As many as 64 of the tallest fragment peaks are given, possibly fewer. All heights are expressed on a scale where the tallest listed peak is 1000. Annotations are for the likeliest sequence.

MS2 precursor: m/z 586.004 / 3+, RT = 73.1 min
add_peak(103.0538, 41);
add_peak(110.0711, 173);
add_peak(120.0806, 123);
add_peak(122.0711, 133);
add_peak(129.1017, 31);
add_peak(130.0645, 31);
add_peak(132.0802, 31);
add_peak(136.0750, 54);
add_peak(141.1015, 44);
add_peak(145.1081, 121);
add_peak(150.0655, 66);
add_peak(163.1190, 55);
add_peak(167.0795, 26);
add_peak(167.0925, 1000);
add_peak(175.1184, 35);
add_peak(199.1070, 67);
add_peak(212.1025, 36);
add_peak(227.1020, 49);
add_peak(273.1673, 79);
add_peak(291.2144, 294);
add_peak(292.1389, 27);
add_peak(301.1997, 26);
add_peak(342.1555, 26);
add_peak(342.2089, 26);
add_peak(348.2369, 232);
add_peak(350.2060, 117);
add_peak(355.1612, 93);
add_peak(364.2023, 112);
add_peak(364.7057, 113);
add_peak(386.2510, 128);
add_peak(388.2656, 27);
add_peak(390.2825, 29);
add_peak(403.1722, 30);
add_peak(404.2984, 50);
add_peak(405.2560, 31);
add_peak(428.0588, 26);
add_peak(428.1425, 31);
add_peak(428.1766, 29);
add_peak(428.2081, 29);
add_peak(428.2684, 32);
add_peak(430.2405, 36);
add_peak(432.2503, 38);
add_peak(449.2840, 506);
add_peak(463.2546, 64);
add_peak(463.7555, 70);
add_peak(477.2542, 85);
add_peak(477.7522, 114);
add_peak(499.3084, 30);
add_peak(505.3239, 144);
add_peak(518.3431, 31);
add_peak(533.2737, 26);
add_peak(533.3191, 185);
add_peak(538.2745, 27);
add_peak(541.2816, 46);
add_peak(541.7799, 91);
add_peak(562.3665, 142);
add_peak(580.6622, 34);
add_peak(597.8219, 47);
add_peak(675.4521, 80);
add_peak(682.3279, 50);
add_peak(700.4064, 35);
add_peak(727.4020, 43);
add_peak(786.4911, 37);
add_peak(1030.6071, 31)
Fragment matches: 291.2144 (y(1) +K[iTRAQ4plex]); 348.2369 (y(2) +G); 449.2840 (y(3) +T); 562.3665 (y(4) +I); 675.4521 (y(5) +L); 273.1673 (b(1) +[iTRAQ4plex]-Q); 386.2510 (b(2) +L); 533.3191 (b(3) +F); 727.4020 (b(4) +H[Carbamidomethyl]); 364.2023 (b(4)++); 477.2542 (b(6)++ +PE); 541.2816 (b(7)++ +Q); 597.8219 (b(8)++ +L); 786.4911 (y(6)-NH3); 505.3239 (a(3)); 199.1070 (int(PE-CO)); 227.1020 (int(PE)); 292.1389 (int(H[Carbamidomethyl]P)); 342.1555 (int(FH[Carbamidomethyl])); 355.1612 (int(PEQ)); 110.0711 (imm. H); 120.0806 (imm. F); 145.1081 (whole tag)
Peptide matches: {"[iTRAQ4plex]-QLFH[Carbamidomethyl]PEQLITGK[iTRAQ4plex]": 0.80, "[iTRAQ4plex]-QIFH[Carbamidomethyl]PEQLITGK[iTRAQ4plex]": 0.10}
Leucine and isoleucine cannot be told apart here.

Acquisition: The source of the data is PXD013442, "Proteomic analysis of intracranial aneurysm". The sample under study is from Homo sapiens. The study examines the proteomic basis of intracranial aneurysm formation, rupture and subsequent cerebral vasospasm. Pooled brain vessel tissue and serum from three patient subgroups with intracranial aneurysm and a control group without cerebrovascular disorder were compared by iTRAQ labelling, with each run holding all four groups. Conditions of this sample: material: brain vessel tissue; groups in itraq mix: control and three intracranial aneurysm subgroups (pooled). Enzymatic digestion was performed using trypsin. For these measurements the instrument was LTQ Orbitrap and fragmentation was done by HCD.